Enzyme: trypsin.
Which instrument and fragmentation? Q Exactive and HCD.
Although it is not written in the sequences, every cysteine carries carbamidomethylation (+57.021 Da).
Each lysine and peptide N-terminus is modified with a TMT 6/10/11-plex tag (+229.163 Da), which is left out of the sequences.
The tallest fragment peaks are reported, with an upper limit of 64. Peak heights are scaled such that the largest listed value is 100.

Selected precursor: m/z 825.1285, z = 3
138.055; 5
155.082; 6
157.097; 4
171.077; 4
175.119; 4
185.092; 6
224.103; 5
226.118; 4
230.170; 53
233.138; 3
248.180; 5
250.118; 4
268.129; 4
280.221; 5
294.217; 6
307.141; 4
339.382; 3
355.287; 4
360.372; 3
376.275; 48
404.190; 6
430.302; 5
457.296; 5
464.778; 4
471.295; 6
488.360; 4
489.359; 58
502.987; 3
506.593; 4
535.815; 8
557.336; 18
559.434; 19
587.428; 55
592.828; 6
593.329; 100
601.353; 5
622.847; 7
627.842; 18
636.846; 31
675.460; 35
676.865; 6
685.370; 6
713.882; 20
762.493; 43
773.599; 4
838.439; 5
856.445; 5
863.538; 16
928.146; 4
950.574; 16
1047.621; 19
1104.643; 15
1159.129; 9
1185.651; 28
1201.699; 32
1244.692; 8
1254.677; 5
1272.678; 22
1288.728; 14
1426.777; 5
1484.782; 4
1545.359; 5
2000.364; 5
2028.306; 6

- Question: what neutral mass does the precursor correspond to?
  In daltons, 2472.364, from (m/z − 1.00728) × 3.

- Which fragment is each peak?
  y1+ at 376.275, y2+ at 489.359, y4+ at 675.460, y5+ at 762.493, y6+ at 863.538, y7+ at 950.574, y8+ at 1047.621, y9+ at 1104.643, y10+ at 1201.699, y10++ at 601.353, y11+ at 1288.728, b1+ at 587.428, b1++ at 294.217, b4++ at 471.295, b5++ at 535.815, b6+ at 1185.651, b6++ at 593.329, b7+ at 1272.678, b7++ at 636.846, b8++ at 685.370, b9++ at 713.882, b12++ at 856.445, b7-H2O+ at 1254.677, b7-H2O++ at 627.842, a1+ at 559.434, a7+ at 1244.692, internal-PG at 155.082, internal-SP-CO at 157.097, internal-SP at 185.092, internal-PQ at 226.118, intact tag at 230.170

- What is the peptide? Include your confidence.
  KPQEEDSPGPSTSSVLK
Confidence in the match: 99%
Close rivals: -

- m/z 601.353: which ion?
  m/z 601.353 is assigned as y10++, that is, the last 10 residues (PGPSTSSVLK), charge 2+.

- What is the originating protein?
  Selenoprotein S (SELENOS, Q9BQE4), residues 134 to 150.